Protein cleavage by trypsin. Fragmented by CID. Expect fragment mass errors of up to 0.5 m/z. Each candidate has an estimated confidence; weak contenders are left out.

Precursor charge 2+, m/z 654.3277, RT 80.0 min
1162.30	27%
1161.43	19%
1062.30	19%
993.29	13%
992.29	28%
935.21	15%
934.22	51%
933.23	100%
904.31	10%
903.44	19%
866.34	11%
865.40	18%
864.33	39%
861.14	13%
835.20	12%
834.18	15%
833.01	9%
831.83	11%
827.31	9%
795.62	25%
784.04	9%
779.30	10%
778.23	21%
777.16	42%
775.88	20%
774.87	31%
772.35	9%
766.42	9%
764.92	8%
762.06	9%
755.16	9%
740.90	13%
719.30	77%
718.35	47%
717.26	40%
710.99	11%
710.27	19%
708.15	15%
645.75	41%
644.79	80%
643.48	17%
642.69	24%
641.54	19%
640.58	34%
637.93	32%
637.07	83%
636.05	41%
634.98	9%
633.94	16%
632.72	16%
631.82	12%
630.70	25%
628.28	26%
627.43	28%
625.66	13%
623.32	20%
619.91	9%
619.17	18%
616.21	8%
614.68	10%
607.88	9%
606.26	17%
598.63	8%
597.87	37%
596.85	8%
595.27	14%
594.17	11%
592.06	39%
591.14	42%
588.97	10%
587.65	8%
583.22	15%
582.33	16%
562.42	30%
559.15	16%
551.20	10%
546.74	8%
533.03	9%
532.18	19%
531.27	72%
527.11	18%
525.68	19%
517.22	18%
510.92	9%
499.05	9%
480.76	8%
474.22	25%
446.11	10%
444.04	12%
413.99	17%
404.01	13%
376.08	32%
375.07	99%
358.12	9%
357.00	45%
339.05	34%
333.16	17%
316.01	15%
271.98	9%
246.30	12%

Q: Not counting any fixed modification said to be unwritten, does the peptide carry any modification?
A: Yes, the peptide carries acetylation on the N-terminus.

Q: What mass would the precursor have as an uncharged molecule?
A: A neutral mass of 1306.641 Da follows from (m/z − 1.00728) × 2.

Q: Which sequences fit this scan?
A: (+42.01)-AAMQFWGVEVK (99%)

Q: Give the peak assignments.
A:
ion	m/z
b8	933.23
y3	375.07
y5	531.27
b8 isotope	934.22
b6	777.16
b5	591.14
y6	717.26
y7	864.33
y10++	597.87
y3 isotope	376.08
y9++	562.42
y8	992.29
y4	474.22
b6 isotope	778.23
y5 isotope	532.18
b9	1062.30
b10	1161.43
y7 isotope	865.40
b7	834.18
b3	316.01
y8 isotope	993.29
b4	444.04

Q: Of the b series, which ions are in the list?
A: b3, b4, b5, b6, b7, b8, b9 and b10.

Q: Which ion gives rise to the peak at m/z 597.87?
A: m/z 597.87 is assigned as y10++, that is, the last 10 residues (AMQFWGVEVK), charge 2+.